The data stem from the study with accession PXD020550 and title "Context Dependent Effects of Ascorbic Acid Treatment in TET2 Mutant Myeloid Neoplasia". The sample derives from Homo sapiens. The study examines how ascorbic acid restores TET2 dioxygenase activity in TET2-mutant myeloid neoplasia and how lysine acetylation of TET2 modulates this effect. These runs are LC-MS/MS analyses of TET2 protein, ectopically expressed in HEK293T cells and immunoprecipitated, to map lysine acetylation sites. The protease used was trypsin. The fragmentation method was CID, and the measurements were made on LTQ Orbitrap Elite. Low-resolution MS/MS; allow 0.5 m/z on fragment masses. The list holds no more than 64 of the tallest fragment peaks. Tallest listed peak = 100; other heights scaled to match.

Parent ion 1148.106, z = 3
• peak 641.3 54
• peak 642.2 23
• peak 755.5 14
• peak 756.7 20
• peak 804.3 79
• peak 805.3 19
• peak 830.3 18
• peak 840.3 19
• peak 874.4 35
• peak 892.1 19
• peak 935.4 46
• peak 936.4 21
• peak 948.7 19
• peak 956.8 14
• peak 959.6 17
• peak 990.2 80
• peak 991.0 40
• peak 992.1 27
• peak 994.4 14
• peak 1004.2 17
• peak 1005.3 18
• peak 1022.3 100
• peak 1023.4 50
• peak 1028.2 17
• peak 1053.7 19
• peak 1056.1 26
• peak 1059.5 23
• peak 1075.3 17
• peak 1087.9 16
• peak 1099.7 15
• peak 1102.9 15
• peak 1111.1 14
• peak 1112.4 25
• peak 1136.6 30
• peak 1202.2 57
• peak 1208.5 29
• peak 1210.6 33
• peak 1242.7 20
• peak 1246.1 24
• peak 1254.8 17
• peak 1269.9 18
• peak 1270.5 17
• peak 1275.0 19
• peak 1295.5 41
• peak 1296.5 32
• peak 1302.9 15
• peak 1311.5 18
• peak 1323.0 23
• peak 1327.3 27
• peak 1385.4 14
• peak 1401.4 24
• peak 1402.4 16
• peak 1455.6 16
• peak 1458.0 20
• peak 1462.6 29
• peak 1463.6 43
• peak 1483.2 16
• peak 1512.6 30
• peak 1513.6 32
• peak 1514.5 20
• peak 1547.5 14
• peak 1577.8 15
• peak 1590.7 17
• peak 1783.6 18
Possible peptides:
* C(cam)AC(cam)QGK(ac)DPNTC(cam)GASFSFGC(cam)SWSM(ox)YFNGC(cam)K 0.90
Mods: carbamidomethylation on C1, carbamidomethylation on C3, acetylation on K6, carbamidomethylation on C11, carbamidomethylation on C19, oxidation on M23 and carbamidomethylation on C28
Backbone bonds with an ion: 10 of 28
Residues whose order the peaks leave open: C1-P8, N9-A13, S14-S16, M23-F25, N26-K29
Annotated peaks: y7 (935.4), y8 (1022.3), y9 (1208.5), y10 (1295.5), y11 (1455.6), y12 (1512.6), y13 2+ (830.3), y21 2+ (1242.7), b13 (1462.6), b16 (1783.6), b18 2+ (994.4), b22 2+ (1254.8), b25 2+ (1483.2), y8-NH3 (1005.3), b21-H2O 2+ (1202.2), y7 isotope (936.4), y8 isotope (1023.4), y10 isotope (1296.5), y12 isotope (1513.6)